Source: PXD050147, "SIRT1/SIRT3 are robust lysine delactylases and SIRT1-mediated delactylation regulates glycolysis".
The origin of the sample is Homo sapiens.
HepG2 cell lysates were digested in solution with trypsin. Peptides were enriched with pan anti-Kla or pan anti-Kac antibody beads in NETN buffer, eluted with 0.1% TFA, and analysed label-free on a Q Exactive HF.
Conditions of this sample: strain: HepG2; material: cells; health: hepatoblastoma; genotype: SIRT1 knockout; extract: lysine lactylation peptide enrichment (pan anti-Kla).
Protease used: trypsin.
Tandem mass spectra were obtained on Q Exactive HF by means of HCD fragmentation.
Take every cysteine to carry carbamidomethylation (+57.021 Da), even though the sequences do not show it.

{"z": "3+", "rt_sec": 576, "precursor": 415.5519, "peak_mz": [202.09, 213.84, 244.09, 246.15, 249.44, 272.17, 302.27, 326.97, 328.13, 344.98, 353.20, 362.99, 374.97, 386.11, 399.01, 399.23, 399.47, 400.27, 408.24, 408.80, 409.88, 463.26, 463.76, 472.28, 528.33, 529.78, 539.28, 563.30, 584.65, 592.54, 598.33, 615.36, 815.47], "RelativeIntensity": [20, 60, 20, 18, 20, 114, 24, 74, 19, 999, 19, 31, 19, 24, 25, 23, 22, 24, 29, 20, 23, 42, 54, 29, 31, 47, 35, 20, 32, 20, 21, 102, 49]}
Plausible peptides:
1. WDQK[Lactyl]SQKPR 75%
2. something unlisted 25%
Precursor neutral mass: 1243.634 Da
Assigned peaks: 272.17 y2, 400.27 y3, 528.33 y4, 615.36 y5, 815.47 y6, 408.24 y6²⁺, 472.28 y7²⁺, 529.78 y8²⁺, 598.33 y5-NH3, 399.23 y6-H2O²⁺, 463.26 y7-H2O²⁺, 463.76 y7-NH3²⁺, 409.88 parent-NH3³⁺